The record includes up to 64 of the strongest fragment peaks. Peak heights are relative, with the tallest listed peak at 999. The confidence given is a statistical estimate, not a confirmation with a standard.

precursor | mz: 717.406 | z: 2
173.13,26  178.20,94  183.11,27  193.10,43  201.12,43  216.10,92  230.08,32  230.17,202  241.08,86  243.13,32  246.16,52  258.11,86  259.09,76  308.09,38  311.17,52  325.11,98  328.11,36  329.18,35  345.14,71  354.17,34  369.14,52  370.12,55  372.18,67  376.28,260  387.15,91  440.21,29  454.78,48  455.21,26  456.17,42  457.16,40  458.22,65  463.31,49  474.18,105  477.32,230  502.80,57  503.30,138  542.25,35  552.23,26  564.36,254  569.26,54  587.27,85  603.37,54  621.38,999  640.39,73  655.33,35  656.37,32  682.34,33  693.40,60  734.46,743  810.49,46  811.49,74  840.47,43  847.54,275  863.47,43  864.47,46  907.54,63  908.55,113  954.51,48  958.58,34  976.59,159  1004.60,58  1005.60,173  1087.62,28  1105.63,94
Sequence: LSQEEILGSTK[+229.1629] - secure
PTMs: a TMT 6/10/11-plex tag on K11; Theoretical neutral mass: 1432.7976 Da; Share of listed intensity explained: 72%; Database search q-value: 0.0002; Organism: Mus musculus; Precursor neutral mass: 1432.797 Da; Order not fixed by the main ion series: L1-S2
Ions assigned: 376.28 [y1] | 477.32 [y2] | 564.36 [y3] | 621.38 [y4] | 734.46 [y5] | 847.54 [y6] | 976.59 [y7] | 1105.63 [y8] | 201.12 [b2] | 329.18 [b3] | 458.22 [b4] | 587.27 [b5] | 603.37 [y4-H2O] | 958.58 [y7-H2O] | 1087.62 [y8-H2O] | 183.11 [b2-H2O] | 311.17 [b3-H2O] | 440.21 [b4-H2O] | 569.26 [b5-H2O] | 682.34 [b6-H2O] | 173.13 [a2] | 216.10 [int SQ] | 241.08 [int EE-H2O] | 243.13 [int EI] | 258.11 [int QE] | 259.09 [int EE] | 345.14 [int SQE] | 354.17 [int EEI-H2O] | 369.14 [int QEE-H2O] | 372.18 [int EEI] | 387.15 [int QEE] | 474.18 [int SQEE] | 230.17 [cleaved tag]

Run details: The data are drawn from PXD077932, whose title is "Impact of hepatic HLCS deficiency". Species: Mus musculus. Sample details: run type: fraction series; material: liver; genotype: Hlcs floxed; time: 24 h fasted; tmt mix: eGFP-injected control and iCre-injected Hlcs liver knockout; fraction: 19. The proteins had been digested by trypsin. Instrument: Orbitrap Fusion Lumos (fragmentation by HCD).